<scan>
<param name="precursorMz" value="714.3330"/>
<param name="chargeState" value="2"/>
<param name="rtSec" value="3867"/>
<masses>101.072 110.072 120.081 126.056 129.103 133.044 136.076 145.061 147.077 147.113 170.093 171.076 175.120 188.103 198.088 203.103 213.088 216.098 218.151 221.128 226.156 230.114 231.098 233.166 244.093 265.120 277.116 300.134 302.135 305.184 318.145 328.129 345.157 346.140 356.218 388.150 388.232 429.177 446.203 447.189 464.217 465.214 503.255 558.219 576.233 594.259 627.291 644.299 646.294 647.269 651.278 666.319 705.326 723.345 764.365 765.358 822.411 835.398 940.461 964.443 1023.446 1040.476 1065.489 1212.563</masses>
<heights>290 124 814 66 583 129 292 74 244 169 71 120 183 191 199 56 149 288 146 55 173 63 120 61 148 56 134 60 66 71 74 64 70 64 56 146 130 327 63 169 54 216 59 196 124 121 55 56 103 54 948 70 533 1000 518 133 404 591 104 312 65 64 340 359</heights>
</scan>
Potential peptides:
#1 QSFTEAIGEC[+57.0215]SAK	near certain, 99%
Modified residues: carbamidomethylation on C10
Molecular formula: C59H94N16O23S
Theoretical neutral mass: 1426.6398 Da
Matched intensity: 62%
Measured neutral mass: 1426.651 Da
Order not shown by the fragments: Q1-S2
Peak labels: [(101.07, "a1"), (120.08, "imm(F)"), (129.10, "y1-H2O"), (133.04, "imm(C(cam))"), (147.11, "y1"), (188.10, "a2"), (198.09, "b2-H2O"), (203.10, "TE-CO internal"), (213.09, "TE-H2O internal"), (216.10, "b2"), (218.15, "y2"), (231.10, "TE internal"), (302.14, "TEA internal"), (305.18, "y3"), (345.16, "b3-H2O"), (346.14, "b3-NH3"), (446.20, "b4-H2O"), (447.19, "b4-NH3"), (464.22, "b4"), (465.21, "y4"), (576.23, "b5-NH3"), (594.26, "y5"), (646.29, "b6-H2O"), (647.27, "b6-NH3"), (651.28, "y6"), (705.33, "precursor-H2O^2"), (764.37, "y7"), (835.40, "y8"), (964.44, "y9"), (1065.49, "y10"), (1212.56, "y11")]

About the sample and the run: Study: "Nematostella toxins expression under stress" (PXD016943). Organism(s): Nematostella vectensis. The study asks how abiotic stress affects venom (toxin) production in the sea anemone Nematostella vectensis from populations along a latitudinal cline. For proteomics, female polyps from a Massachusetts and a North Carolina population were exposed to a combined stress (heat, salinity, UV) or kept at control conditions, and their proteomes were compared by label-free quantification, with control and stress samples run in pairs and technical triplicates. Sample details: material: whole polyps (3 females pooled); strain: North Carolina population; treatment: control (20 °C, normal conditions). enzyme=trypsin. The instrument in this experiment was Q Exactive; ions were fragmented by HCD.